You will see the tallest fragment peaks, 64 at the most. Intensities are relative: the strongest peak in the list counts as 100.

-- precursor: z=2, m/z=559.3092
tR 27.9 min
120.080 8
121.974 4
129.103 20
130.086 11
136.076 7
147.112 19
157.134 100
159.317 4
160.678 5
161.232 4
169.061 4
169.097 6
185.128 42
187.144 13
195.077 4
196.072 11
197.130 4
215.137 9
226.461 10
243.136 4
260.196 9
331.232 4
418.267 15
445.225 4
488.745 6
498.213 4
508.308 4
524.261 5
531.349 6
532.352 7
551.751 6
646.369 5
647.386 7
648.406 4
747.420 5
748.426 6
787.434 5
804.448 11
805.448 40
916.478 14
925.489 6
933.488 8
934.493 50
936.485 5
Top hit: ALEGTDISAIK
Posterior probability: 99%
Modified residues: none | Formula: C48H84N12O18 | Share of listed intensity explained: 49% | Bond coverage: 9 of 10 | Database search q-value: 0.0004
Peak labels: y1 (147.112) | y2 (260.196) | y3 (331.232) | y4 (418.267) | y5 (531.349) | y6 (646.369) | y7 (747.420) | y8 (804.448) | y9 (933.488) | b2 (185.128) | y1-18 (129.103) | y1-17 (130.086) | a2 (157.134)

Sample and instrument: The study examines the function of DivIVA-domain proteins of Mycobacterium smegmatis, here the interaction partners of Msm5083 in lipid biogenesis. Anti-FLAG immunoprecipitates from a strain expressing 3XFLAG-tagged Msm5083 and from a control strain carrying the empty 3XFLAG vector, both grown 12 h, were compared in four biological replicates each. Sample details: organism: Mycobacterium smegmatis; material: cell lysate immunoprecipitate; treatment: anti-FLAG pull-down; time: 12 h growth. Digestion: trypsin. MS2 spectra: HCD, acquired on orbitrap.